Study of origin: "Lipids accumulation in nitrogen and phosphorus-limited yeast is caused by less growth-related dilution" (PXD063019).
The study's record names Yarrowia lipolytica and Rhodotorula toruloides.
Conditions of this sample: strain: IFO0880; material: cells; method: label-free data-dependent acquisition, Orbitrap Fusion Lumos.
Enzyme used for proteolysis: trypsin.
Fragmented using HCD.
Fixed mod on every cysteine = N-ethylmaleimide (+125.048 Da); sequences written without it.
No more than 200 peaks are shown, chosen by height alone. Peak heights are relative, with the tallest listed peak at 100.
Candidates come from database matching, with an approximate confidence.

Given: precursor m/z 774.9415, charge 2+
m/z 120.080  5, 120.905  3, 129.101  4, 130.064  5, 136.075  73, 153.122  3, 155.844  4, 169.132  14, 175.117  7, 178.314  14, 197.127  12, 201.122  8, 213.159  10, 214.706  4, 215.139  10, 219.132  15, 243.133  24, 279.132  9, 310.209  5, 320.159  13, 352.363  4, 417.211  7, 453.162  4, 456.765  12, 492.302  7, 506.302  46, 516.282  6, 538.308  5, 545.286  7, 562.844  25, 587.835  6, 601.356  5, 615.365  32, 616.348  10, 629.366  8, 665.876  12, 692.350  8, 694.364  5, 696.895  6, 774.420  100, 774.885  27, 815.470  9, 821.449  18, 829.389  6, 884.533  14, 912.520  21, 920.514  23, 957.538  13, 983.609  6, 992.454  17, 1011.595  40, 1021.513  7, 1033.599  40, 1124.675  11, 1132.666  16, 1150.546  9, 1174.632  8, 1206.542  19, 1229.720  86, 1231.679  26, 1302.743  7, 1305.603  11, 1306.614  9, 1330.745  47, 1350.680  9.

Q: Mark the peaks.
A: 129.101 a2 | 136.075 immonium Y | 169.132 internal PV-28 | 197.127 internal PV | 201.122 y2-18 | 213.159 internal VL | 219.132 y2 | 310.209 internal PVL | 320.159 b3 | 417.211 b4 | 516.282 b5 | 615.365 y11(2+) | 616.348 b11(2+) | 629.366 b6 | 665.876 b12(2+) | 696.895 y12(2+) | 821.449 y7 | 884.533 b8 | 920.514 y8 | 1033.599 y9 | 1132.666 y10 | 1229.720 y11 | 1231.679 b11 | 1302.743 a12 | 1330.745 b12

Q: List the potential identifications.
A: VGYPVLVRPSYVLS, confident, 99%

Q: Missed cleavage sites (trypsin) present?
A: There are none.

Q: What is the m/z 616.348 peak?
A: m/z 616.348 is identified as b11(2+), representing the first 11 residues (VGYPVLVRPSY), charge 2+.

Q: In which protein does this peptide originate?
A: Pyrimidine-specific carbamoyl phosphate synthase-aspartate carbamoyl transferase (Rt10032_c01g0469, A0A511K7X6, Rhodotorula toruloides), residues 1183 to 1196 (other genes whose proteins hold it: 6).

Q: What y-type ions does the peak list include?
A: y2, y7, y8, y9, y10, y11 and y12.